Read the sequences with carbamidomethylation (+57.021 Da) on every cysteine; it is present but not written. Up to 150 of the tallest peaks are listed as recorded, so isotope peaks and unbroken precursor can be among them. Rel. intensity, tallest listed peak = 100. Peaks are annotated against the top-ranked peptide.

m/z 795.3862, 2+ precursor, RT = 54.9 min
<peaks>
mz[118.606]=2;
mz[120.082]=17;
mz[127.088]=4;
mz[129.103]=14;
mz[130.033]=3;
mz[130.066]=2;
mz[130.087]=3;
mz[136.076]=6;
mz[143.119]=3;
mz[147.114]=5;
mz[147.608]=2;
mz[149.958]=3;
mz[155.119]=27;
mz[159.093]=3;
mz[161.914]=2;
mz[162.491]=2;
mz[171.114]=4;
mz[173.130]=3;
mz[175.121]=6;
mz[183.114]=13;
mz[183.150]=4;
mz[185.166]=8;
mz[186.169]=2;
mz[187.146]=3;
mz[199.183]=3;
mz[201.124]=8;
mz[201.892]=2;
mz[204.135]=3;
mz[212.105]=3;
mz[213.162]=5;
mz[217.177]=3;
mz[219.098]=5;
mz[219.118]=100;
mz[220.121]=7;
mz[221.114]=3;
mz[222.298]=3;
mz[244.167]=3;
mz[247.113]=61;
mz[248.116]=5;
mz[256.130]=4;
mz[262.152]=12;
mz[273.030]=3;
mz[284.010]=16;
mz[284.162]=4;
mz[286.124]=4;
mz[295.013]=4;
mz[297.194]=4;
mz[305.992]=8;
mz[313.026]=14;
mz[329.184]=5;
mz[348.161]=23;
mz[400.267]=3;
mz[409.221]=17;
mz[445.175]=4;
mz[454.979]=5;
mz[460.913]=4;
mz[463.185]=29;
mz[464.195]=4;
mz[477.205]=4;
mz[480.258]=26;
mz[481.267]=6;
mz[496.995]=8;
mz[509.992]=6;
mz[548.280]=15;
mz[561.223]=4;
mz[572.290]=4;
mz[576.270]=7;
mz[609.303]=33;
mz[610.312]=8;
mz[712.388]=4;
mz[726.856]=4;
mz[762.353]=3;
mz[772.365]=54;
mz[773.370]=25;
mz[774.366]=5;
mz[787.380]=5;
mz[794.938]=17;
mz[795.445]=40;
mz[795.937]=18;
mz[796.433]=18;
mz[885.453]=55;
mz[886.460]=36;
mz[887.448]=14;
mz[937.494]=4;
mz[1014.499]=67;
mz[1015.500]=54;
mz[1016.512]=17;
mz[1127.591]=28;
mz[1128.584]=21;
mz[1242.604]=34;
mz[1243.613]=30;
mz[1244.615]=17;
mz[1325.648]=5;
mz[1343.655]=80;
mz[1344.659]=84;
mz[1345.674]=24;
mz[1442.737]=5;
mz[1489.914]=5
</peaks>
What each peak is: {"120.082": "immonium F", "136.076": "immonium Y", "173.130": "int(VT-CO)", "175.121": "y1", "183.114": "b2-CH4SO", "201.124": "int(VT)", "219.118": "a2", "220.121": "a2+i", "247.113": "b2", "248.116": "b2+i", "262.152": "y2", "284.162": "b3-CH4SO", "348.161": "b3", "409.221": "y3", "445.175": "b4-H2O", "463.185": "b4", "480.258": "y4", "548.280": "a5", "576.270": "b5", "609.303": "y5", "772.365": "y6", "773.370": "y6+i", "774.366": "y6+2i", "885.453": "y7", "886.460": "y7+i", "1014.499": "y8", "1015.500": "y8+i", "1016.512": "y8+2i", "1127.591": "y9", "1242.604": "y10", "1243.613": "y10+i", "1244.615": "y10+2i", "1325.648": "y11-H2O", "1343.655": "y11", "1344.659": "y11+i", "1442.737": "y12"}
Shortlist:
  M[Oxidation]VTDLELYEAFSR: 0.99
PTMs: oxidation on M1; Monoisotopic mass: 1588.7443 Da; Mass error: +8.5 ppm; Explained intensity: 70%; Backbone bonds with an ion: 12 of 12; Taxon: Homo sapiens; Measured neutral mass: 1588.758 Da

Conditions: Sampled organism(s): Homo sapiens. Fragmentation by HCD.